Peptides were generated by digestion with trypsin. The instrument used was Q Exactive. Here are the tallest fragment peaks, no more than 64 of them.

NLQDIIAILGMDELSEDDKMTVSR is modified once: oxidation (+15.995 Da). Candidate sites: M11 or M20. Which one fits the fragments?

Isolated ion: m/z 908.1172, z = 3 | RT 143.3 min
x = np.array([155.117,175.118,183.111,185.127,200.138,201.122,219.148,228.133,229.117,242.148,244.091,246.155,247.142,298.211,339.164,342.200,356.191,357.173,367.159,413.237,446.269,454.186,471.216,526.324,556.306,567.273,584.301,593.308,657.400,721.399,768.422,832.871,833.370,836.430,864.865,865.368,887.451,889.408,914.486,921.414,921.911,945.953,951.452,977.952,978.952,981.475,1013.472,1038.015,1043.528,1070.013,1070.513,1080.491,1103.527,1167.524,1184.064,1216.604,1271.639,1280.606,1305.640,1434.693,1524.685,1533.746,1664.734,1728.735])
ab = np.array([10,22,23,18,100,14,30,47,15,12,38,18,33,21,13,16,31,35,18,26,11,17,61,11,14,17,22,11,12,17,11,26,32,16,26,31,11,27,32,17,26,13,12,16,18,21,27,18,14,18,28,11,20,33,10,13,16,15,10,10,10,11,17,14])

Site assignment: M11 (NLQDIIAILGM[Oxidation]DELSEDDKMTVSR). A fit to y6 at 721.399, y7 at 836.430 and y10 at 1167.524 is obtained with M11 and not with M20.

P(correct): 99%
Fragment matches: 175.118: y1 | 183.111: int LS-H2O | 185.127: int IA | 200.138: a2 | 201.122: int LS | 228.133: b2 | 229.117: int DI | 242.148: int LQ | 244.091: int QD | 298.211: int IIA | 339.164: b3-NH3 | 342.200: int DII | 356.191: b3 | 357.173: int LQD | 413.237: int DIIA | 454.186: b4-NH3 | 471.216: b4 | 556.306: a5 | 567.273: b5-NH3 | 584.301: b5 | 593.308: y5 | 721.399: y6 | 768.422: b7 | 832.871: y15-CH4SO++ | 833.370: y15-CH4SO++ 13C | 836.430: y7 | 864.865: y15++ | 865.368: y15++ 13C | 889.408: y16-CH4SO++ | 921.414: y16++ | 921.911: y16++ 13C | 945.953: y17-CH4SO++ | 951.452: y8 | 977.952: y17++ | 981.475: y18-CH4SO++ | 1013.472: y18++ | 1038.015: y19-CH4SO++ | 1070.013: y19++ | 1070.513: y19++ 13C | 1080.491: y9 | 1167.524: y10 | 1184.064: y21++ | 1280.606: y11 | 1524.685: y13 | 1664.734: y15-CH4SO | 1728.735: y15